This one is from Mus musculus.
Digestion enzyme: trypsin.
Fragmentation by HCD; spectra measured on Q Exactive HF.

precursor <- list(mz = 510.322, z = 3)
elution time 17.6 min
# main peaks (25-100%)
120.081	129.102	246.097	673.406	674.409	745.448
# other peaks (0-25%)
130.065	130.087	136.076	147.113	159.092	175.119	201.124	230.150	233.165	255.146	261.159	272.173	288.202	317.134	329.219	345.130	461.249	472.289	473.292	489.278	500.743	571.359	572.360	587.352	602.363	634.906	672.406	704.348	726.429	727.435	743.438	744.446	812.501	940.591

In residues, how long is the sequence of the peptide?
Peptide length = 13 residues.

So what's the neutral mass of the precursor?
Using (m/z − 1.00728) × 3, the mass is 1527.944 Da.

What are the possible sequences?
LFTKVKPLLNSIR, 0.99

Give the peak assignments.
120.081 imm. F, 175.119 y1, 233.165 a2, 261.159 b2, 288.202 y2, 329.219 internal TKV, 472.289 b4-H2O, 489.278 y4, 571.359 b5-H2O, 602.363 y5, 634.906 y11(2+), 812.501 y7, 940.591 y8

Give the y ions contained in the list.
y1, y2, y4, y5, y7, y8 and y11.

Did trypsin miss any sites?
1 missed, following K4.

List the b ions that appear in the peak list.
b2.

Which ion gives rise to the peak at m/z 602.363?
The ion y5 gives the peak at m/z 602.363; it corresponds to the last 5 residues (LNSIR), charge 1+.